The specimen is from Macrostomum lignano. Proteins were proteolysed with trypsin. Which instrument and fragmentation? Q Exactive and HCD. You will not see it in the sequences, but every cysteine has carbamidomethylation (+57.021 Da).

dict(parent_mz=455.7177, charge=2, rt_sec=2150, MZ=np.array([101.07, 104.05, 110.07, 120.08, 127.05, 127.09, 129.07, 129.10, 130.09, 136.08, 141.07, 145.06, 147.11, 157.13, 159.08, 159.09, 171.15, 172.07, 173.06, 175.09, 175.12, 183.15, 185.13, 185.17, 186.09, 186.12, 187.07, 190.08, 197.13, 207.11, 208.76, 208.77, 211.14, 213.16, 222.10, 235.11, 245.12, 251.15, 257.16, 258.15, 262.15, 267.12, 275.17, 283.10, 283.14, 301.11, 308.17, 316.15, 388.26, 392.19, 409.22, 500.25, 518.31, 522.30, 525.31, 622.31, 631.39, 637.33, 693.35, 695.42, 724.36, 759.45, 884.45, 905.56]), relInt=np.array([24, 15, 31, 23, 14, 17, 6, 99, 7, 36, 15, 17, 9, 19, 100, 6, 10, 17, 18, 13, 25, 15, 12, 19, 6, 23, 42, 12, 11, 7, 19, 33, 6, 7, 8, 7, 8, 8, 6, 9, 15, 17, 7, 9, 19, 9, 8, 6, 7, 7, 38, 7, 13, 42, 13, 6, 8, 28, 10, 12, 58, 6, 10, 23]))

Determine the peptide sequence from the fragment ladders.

Precursor m/z 455.7177 at 2+ works out to 909.421 Da neutral mass.

y series | from C-terminus | start H2O + H+ (19.018):
y1 175.12: +156.10 = R
y2 262.15: +87.03 = S
y3 409.22: +147.07 = F
y4 522.30: +113.08 = L/I
y5 637.33: +115.03 = D
y6 724.36: +87.03 = S
MH+ - last y ion: 186.07 = possibly W, or A + D, or E + G

The steps fix <186.07>SDLFSR, where a mass stands for residues that they leave open. Leu and Ile weigh the same, so both are written L.

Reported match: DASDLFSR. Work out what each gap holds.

DA weighs 186.064, for the gap of 186.07.
Calculated mass 909.419 Da; observed 909.421 Da.

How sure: very strong, 99%
Annotation:
- 175.12: y1
- 262.15: y2
- 409.22: y3
- 522.30: y4
- 637.33: y5
- 724.36: y6
- 187.07: b2
- 245.12: y2-NH3
- 392.19: y3-NH3
- 159.08: a2
- 316.15: SDL internal
- 120.08: imm F